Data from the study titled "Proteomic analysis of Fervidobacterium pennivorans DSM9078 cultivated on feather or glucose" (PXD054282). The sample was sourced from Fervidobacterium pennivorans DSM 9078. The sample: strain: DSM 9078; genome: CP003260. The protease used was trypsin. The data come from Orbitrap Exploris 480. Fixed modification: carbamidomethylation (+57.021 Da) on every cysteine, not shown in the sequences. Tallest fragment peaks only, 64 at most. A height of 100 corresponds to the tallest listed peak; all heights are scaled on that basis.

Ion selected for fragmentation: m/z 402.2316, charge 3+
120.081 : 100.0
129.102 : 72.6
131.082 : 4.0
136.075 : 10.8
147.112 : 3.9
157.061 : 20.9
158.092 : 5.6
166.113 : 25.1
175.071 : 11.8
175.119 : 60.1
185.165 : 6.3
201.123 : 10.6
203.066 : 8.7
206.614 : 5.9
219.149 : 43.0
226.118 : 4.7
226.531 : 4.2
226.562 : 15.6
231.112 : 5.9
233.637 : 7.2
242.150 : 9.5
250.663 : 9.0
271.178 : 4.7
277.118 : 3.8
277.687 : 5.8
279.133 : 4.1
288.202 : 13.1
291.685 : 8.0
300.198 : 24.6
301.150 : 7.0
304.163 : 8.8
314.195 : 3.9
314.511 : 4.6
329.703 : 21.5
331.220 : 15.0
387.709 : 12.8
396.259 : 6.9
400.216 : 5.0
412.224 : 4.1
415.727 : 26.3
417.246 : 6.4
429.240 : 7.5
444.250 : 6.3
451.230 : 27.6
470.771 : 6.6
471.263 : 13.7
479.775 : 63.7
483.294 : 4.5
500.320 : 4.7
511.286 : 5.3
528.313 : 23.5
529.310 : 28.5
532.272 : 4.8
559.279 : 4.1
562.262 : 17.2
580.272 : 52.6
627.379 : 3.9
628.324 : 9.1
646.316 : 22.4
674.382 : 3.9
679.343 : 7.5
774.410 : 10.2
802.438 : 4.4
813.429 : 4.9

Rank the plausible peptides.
{"FVKGDIVDRR": "near certain"}

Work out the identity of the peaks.
immonium F (120.081), y1-17 (158.092), y2^2 (166.113), y1 (175.119), a2 (219.149), int. KGD (301.150), y2-17 (314.195), y5^2 (329.703), y2 (331.220), int. VKGD (400.216), y7^2 (415.727), y8-18^2 (470.771), y8-17^2 (471.263), y8^2 (479.775), y9^2 (529.310), y7-17 (813.429)
Likely interfering peptide: KKGDVVEFER (3+, m/z 402.89): y2 (304.163), y3 (451.230), b5 (528.313), y4 (580.272), b6 (627.379), y5 (679.343)